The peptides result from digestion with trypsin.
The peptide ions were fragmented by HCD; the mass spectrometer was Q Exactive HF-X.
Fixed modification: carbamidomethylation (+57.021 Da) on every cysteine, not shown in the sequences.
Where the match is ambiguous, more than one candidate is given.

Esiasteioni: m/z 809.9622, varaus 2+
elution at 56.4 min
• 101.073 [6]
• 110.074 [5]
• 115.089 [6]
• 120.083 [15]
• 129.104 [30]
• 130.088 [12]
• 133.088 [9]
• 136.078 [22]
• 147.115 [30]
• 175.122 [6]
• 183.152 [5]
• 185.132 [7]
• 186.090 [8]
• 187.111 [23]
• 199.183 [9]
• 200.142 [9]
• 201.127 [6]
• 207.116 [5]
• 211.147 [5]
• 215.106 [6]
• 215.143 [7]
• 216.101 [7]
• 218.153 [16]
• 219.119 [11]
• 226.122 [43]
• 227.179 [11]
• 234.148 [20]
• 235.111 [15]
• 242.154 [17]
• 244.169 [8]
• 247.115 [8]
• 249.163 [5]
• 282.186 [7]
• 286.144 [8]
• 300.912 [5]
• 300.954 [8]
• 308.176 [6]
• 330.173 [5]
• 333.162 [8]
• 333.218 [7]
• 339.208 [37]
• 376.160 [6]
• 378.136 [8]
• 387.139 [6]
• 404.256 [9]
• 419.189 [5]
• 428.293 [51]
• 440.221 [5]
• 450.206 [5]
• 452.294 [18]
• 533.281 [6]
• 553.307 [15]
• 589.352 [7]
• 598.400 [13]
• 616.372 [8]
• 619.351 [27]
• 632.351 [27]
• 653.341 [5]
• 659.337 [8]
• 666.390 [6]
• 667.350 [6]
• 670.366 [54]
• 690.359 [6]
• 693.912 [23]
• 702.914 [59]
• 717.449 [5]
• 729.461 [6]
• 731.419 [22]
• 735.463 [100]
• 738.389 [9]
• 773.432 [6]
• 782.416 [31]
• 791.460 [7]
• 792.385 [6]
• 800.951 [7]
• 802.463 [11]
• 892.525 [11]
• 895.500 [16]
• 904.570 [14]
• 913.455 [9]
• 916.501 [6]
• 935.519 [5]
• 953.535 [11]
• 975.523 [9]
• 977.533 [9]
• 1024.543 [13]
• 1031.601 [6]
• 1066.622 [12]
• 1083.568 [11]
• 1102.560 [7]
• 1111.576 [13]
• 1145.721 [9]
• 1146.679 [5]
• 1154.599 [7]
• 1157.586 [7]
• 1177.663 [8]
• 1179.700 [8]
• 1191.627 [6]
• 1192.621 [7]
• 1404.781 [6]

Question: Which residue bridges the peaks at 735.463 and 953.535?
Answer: They sit 218.072 apart, and that matches tryptophan (W) with dioxidation (residue mass 218.069).

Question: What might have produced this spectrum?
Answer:
  DVPQLIW[Dioxidation]HGLPLAK (confidence 0.90)

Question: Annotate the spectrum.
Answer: 147.115 y1, 218.153 y2, 428.293 y4, 598.400 y6, 735.463 y7, 953.535 y8, 1066.622 y9, 1179.700 y10, 702.914 y12++, 215.106 b2, 440.221 b4, 553.307 b5, 666.390 b6, 1191.627 b10, 129.104 y1-H2O, 130.088 y1-NH3, 200.142 y2-H2O, 201.127 y2-NH3, 187.111 a2, 800.951 precursor-H2O++, 282.186 internal-PLA, 308.176 internal-HGL, 339.208 internal-PQL, 452.294 internal-PQLI, 670.366 internal-PQLIW[Dioxidation], 101.073 immonium Q, 110.074 immonium H, 1192.621 b10 isotope

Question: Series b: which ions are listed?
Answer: b2, b4, b5, b6 and b10.

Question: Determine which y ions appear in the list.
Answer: y1, y2, y4, y6, y7, y8, y9, y10 and y12.

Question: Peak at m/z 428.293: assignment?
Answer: The ion at m/z 428.293 is y4, corresponding to the last 4 residues (PLAK), charge 1+.

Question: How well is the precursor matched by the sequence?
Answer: Theoretical m/z = 809.9512, thus error = +13.6 ppm.